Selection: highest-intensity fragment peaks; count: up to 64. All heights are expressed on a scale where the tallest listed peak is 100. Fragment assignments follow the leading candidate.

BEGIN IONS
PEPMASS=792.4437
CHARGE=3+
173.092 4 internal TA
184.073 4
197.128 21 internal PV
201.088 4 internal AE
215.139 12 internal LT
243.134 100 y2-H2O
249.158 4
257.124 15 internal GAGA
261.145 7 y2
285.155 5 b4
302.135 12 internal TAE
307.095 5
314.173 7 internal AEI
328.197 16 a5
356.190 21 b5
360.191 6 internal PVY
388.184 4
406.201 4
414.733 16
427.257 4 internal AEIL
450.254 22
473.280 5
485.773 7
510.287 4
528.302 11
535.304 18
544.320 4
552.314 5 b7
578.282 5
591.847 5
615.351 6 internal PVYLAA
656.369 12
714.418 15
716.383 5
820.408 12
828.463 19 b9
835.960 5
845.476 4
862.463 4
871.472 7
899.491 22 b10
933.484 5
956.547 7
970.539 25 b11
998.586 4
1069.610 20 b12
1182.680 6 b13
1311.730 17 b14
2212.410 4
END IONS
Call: VGAGAPVYLAAVLEYLTAEILEL (probable)
PTMs: none
Calculated monoisotopic mass: 2374.3036 Da
Cleavages seen: 10 of 22
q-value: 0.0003
Precursor neutral mass: 2374.309 Da
Termini: one end was not made by the enzyme
Order not shown by the fragments: V1-G4, P6-V7, Y8-L9, Y15-L21, E22-L23

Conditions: The sample material stems from Mus musculus. Conditions of this sample: material: brain. Cleavage enzyme: trypsin. Spectrometer: Q Exactive.